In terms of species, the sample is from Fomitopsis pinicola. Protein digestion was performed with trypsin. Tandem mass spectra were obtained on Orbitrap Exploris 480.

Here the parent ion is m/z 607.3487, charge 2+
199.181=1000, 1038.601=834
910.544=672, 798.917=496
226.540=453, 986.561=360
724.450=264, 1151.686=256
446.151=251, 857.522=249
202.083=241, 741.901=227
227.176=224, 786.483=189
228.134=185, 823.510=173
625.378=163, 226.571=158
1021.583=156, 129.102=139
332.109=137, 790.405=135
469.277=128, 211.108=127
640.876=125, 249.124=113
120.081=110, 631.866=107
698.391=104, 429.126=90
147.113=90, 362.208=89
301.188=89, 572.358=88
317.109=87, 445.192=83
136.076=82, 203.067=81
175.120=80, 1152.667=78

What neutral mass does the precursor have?
Computed: 1212.683 Da. Method: (m/z − 1.00728) × 2.

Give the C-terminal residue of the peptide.
R, that is, arginine.

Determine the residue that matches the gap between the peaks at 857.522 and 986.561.
The interval measures 129.039 and matches glutamate (E), residue mass 129.043.

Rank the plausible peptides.
VQEATINLIGR (confidence 0.99)

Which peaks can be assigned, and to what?
986.561: y9, 857.522: y8, 786.483: y7, 228.134: b2, 1021.583: b10-H2O, 211.108: b2-NH3, 572.358: y5, 175.120: y1
Probable co-eluting peptide: LINSDEIQSVVRPAGPK, charge 3, m/z 608.34; its peaks: 147.113: y1, 227.176: b2, 301.188: y3, 469.277: y5, 625.378: y6, 724.450: y7, 823.510: y8, 910.544: y9, 1038.601: y10, 1151.686: y11